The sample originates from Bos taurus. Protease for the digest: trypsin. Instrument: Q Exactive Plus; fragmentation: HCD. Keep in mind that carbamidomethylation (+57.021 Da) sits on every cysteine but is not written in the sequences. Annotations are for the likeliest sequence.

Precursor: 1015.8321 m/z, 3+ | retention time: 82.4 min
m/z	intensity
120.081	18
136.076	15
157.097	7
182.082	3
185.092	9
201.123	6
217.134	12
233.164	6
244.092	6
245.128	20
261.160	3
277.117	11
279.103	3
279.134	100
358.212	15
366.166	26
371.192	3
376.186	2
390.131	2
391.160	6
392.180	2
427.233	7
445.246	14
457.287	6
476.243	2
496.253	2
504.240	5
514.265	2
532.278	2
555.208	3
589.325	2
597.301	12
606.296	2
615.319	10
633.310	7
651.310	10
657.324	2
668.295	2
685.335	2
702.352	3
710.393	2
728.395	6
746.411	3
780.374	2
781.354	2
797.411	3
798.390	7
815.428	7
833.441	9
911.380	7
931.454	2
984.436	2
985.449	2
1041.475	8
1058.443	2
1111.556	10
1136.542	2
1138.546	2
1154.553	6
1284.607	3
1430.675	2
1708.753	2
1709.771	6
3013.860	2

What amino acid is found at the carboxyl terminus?
Tyrosine, i.e. Y.

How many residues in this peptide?
A total of 26 residues.

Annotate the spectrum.
182.082 [y1 +Y], 279.134 [y2 +P], 366.166 [y3 +S], 1111.556 [y10], 261.160 [b2 +LF], 376.186 [b3 +D], 504.240 [b4 +Q], 651.310 [b5 +F], 798.390 [b6 +F], 984.436 [b8 +GE], 1041.475 [b9 +G], 1154.553 [b10 +L], 1430.675 [b12 +FE], 1708.753 [b14 +YD], 633.310 [b5-H2O], 780.374 [b6-H2O], 781.354 [b6-NH3], 1136.542 [b10-H2O], 1284.607 [b11-NH3], 233.164 [a2], 157.097 [internal-SP-CO], 185.092 [internal-SP], 201.123 [internal-LS], 217.134 [internal-PF-CO], 244.092 [internal-DQ], 245.128 [internal-PF], 277.117 [internal-FE], 358.212 [internal-LPF], 391.160 [internal-FDQ], 392.180 [internal-YDL], 445.246 [internal-PFLS], 532.278 [internal-PFLSS], 555.208 [internal-FEYD], 120.081 [imm. F], 136.076 [imm. Y]

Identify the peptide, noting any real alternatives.
LFDQFFGEGLFEYDLLPFLSSTISPY [0.99]

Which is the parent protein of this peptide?
Alpha-crystallin A chain (CRYAA, P02470), residues 22 to 47.

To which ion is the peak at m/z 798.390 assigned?
m/z 798.390 is b6: the first 6 residues (LFDQFF), charge 1+.

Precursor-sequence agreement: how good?
Since the calculated m/z is 1015.8318, the error works out to +0.3 ppm.